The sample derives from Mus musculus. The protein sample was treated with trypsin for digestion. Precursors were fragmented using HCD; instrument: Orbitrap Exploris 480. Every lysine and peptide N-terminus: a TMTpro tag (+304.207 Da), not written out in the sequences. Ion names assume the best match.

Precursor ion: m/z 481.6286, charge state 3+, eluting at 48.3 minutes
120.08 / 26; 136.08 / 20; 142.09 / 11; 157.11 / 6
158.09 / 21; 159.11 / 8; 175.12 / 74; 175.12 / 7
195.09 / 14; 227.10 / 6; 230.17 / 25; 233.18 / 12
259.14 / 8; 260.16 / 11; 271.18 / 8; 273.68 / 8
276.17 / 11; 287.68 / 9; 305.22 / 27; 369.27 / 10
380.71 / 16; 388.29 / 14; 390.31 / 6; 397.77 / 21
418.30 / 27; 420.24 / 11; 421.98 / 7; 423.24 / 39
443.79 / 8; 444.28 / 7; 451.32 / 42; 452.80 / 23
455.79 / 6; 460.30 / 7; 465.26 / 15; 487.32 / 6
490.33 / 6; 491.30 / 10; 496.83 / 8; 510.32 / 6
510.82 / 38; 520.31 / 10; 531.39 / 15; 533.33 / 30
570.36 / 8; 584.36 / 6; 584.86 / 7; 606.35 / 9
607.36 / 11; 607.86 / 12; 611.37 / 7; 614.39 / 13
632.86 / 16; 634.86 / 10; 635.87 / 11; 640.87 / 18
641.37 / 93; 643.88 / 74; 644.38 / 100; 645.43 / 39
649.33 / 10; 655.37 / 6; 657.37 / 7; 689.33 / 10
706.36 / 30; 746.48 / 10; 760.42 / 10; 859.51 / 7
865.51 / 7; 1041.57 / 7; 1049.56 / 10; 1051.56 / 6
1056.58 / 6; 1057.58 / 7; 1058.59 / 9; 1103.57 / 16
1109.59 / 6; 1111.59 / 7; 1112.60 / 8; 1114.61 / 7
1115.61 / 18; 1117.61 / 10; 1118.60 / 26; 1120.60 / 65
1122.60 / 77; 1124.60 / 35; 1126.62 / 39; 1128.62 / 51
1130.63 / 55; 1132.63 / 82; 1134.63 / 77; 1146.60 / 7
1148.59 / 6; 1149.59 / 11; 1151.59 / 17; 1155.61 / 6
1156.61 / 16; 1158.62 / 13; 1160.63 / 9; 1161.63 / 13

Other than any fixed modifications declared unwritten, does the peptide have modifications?
Nope.

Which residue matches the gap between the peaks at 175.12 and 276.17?
The match is threonine (T): gap 101.05, residue mass 101.05.

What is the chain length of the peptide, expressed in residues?
7 residues long.

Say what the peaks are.
175.12 y1 +R; 276.17 y2 +T; 423.24 y3 +F; 649.33 y5 +PE; 706.36 y6 +G; 369.27 b1²⁺ +K; 397.77 b2²⁺ +G; 510.82 b4²⁺ +PE; 584.36 b5²⁺ +F; 157.11 y1-H2O; 158.09 y1-NH3; 259.14 y2-NH3; 689.33 y6-NH3; 120.08 imm F; 305.22 intact tag; 584.86 b5²⁺ iso1

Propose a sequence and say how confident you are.
KGPEFTR
Conf.: 95%

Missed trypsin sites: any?
1 altogether: after K1.